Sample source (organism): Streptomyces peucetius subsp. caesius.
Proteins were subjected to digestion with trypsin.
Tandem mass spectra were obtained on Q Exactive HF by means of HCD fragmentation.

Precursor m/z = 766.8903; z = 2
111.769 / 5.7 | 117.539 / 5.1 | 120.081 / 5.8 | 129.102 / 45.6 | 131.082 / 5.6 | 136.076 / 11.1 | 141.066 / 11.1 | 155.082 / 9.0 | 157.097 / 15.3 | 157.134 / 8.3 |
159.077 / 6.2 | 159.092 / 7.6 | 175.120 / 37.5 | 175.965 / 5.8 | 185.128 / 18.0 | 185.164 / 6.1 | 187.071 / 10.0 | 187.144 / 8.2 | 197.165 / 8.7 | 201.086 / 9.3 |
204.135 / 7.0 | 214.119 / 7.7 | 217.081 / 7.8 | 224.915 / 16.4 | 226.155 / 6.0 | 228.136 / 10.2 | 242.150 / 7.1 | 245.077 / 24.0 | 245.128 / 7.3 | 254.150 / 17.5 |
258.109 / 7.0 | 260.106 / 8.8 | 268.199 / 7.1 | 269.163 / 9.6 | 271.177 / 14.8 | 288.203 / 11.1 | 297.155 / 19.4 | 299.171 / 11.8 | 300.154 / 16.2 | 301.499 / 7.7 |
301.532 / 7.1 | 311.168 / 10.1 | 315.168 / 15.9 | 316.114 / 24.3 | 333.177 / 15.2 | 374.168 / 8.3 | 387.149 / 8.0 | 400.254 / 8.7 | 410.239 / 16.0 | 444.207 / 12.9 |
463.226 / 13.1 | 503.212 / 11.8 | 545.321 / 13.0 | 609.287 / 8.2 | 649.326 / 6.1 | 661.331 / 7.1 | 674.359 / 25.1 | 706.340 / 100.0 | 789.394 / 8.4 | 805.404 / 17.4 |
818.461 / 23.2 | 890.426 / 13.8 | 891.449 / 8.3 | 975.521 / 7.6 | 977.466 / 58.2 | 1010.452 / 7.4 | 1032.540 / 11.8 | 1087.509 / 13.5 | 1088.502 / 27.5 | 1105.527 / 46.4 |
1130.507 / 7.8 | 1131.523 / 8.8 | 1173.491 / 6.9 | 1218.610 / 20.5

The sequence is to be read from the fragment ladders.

Charge 2+ and m/z 766.8903 put the neutral mass of the precursor at 1531.766 Da.

Start at 19.018 (water plus a proton) and follow the y series from the C-terminus:
y1 175.120: +156.102 = R
y2 288.203: +113.083 = L/I
y4 545.321: +257.118 = tentatively A + W, or E + K, or E + Q, order unknown
y5 674.359: +129.038 = E
y6 789.394: +115.035 = D
y7 890.426: +101.032 = T
y8 977.466: +87.040 = S
y9 1105.527: +128.061 = Q
y10 1218.610: +113.083 = L/I
Delta mass, final y ion to intact peptide (MH+): 314.16 = tentatively K + W, order unknown

b series, N-terminal residue first, counted from a proton (1.007):
b 157.097: +156.090 = tentatively R, or G + V, order unknown
b 214.119: +57.022 = G
b 315.168: +101.049 = T

Together the steps give <156.090>GTLQSTDE<257.118>LR, with each open stretch written as its mass. L is written for L/I.

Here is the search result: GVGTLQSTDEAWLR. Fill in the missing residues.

156.090 = GV (calculated 156.090)
257.118 = AW (calculated 257.116)
Its calculated mass is 1531.763 Da, and the precursor gives 1531.766.

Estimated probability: 99%
Matched peaks: 175.120 -> y1; 288.203 -> y2; 545.321 -> y4; 674.359 -> y5; 789.394 -> y6; 890.426 -> y7; 977.466 -> y8; 1105.527 -> y9; 1218.610 -> y10; 157.097 -> b2; 214.119 -> b3; 315.168 -> b4; 271.177 -> y2-NH3; 1087.509 -> y9-H2O; 1088.502 -> y9-NH3; 297.155 -> b4-H2O; 410.239 -> b5-H2O; 129.102 -> a2; 316.114 -> int(DEA); 159.092 -> immonium W